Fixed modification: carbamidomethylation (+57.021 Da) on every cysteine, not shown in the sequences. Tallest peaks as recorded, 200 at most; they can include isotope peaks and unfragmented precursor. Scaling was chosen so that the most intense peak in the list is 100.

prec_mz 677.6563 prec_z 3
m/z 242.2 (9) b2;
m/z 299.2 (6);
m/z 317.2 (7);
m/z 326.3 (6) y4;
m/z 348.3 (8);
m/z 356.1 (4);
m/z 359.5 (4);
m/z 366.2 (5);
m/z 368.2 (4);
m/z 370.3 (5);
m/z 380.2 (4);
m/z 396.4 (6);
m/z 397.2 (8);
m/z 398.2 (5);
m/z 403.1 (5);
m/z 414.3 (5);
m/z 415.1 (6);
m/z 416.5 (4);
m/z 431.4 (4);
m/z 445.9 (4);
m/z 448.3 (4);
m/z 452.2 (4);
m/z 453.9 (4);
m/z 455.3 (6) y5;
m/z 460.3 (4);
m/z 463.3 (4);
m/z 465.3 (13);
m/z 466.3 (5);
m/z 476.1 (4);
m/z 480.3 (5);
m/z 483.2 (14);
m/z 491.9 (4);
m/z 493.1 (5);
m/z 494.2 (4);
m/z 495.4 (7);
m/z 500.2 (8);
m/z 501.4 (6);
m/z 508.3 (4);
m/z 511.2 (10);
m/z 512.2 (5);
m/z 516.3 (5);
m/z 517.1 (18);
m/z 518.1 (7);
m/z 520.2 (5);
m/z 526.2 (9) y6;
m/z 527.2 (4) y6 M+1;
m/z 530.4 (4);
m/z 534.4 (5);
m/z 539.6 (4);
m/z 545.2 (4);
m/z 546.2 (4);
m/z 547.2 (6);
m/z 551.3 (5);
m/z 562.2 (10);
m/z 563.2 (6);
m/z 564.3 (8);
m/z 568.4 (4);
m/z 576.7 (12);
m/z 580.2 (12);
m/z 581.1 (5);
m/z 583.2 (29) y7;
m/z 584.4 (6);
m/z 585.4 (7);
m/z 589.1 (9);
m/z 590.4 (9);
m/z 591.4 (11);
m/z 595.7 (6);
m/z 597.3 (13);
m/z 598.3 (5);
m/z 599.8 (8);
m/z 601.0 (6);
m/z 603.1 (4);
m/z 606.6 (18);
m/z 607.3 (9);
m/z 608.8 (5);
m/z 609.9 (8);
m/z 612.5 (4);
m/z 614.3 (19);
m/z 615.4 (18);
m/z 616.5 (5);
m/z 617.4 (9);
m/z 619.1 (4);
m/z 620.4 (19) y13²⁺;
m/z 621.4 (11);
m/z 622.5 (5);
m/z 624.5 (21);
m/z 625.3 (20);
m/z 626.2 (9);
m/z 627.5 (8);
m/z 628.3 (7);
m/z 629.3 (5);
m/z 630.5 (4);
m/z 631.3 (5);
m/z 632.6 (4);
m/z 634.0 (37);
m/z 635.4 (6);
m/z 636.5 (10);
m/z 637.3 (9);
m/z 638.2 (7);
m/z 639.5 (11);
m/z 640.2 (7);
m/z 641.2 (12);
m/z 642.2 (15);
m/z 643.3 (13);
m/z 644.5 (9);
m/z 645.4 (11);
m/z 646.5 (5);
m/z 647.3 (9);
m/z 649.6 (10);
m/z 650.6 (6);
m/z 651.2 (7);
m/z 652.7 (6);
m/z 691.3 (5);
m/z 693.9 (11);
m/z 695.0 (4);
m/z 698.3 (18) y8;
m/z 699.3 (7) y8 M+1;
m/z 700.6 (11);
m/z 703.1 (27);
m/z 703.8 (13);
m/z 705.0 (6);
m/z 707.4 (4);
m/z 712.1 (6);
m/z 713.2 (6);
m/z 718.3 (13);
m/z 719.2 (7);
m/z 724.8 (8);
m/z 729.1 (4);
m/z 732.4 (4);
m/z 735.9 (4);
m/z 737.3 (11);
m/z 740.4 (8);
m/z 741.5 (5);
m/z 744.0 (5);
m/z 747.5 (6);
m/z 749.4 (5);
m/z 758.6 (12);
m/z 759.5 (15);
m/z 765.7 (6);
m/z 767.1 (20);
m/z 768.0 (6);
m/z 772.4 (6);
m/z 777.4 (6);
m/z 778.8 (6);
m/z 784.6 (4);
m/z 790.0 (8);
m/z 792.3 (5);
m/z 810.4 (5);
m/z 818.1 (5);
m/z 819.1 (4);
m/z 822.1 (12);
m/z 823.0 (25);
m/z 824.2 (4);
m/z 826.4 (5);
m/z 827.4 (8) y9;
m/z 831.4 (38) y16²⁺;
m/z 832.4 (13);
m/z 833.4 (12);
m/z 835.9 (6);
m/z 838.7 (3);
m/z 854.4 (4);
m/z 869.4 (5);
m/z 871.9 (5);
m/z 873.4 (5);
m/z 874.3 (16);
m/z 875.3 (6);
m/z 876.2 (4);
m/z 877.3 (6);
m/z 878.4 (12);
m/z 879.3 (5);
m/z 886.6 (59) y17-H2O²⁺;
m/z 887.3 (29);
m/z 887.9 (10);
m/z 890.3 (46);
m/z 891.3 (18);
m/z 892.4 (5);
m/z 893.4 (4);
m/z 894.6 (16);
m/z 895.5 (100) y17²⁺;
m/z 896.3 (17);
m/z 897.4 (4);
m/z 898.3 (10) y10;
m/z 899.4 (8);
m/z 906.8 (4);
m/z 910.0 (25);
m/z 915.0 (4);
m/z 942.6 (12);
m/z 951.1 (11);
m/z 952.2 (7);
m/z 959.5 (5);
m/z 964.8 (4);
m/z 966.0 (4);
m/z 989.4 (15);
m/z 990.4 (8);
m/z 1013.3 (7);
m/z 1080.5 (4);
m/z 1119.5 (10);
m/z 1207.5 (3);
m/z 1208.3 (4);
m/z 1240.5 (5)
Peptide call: LQQQQR[+10.0083]PEDAEDGAEGGGK[+8.0142]
Conf.: near certain, 99%
Backbone bonds with an ion: 10 of 18 | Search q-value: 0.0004 | From protein: RNA cytosine C(5)-methyltransferase NSUN2 (NSUN2, Q08J23) | Position in protein: 10-28 | Protein's organism: Homo sapiens | Order not fixed by the main ion series: L1-Q2, Q4-R6, P7-D9, G16-K19

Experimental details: In terms of species, the sample is from Homo sapiens. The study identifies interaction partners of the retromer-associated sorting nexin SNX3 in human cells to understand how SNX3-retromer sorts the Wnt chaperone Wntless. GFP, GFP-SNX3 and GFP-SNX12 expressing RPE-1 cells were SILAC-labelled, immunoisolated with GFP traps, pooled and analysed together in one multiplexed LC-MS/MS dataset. Proteolytic enzyme: trypsin. Mass spectrometer: LTQ Orbitrap Velos. Fragmentation method: CID. The fragment scans are low resolution (about ±0.5 m/z).